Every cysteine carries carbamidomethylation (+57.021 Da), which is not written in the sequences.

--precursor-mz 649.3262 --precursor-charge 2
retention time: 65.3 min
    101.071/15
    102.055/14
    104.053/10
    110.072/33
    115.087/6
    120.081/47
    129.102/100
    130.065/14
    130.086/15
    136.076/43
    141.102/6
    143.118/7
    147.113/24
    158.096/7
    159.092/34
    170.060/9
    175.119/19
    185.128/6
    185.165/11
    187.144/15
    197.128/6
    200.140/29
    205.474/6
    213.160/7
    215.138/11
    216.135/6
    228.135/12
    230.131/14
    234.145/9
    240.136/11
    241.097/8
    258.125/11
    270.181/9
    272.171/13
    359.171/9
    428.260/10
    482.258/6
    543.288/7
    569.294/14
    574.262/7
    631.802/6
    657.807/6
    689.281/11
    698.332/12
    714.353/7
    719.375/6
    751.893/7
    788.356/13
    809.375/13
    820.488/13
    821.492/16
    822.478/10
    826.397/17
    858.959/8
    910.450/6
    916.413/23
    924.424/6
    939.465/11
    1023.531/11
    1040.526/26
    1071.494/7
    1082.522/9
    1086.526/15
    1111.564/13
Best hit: WATLQESTFSK
Conf.: 0.99
Runners-up: none close
Chemical formula: C59H88N14O19
Error: +2.2 ppm
Intensity explained: 44%
Bonds covered: 9 of 10
Source protein: E3 ISG15--protein ligase HERC5 (HERC5, Q9UII4)
Location: 531-541
Cleavage: one end was not made by the enzyme
Ion assignments:
  129.102 y1-18
  120.081 imm(F)
  159.092 imm(W)
  1040.526 y9
  147.113 y1
  826.397 y7
  101.071 imm(Q)
  130.086 y1-17
  569.294 y5
  230.131 a2
  102.055 imm(E)
  809.375 y7-17
  1111.564 y10
  698.332 y6
  258.125 b2
  234.145 y2
  359.171 b3
  216.135 y2-18
  482.258 y4

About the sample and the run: Sampled organism(s): Homo sapiens. Recorded for this sample: material: cells; extract: anti-Flag immunoprecipitation. enzyme=trypsin. The mass spectrometer used was Q Exactive HF, with HCD as the fragmentation method.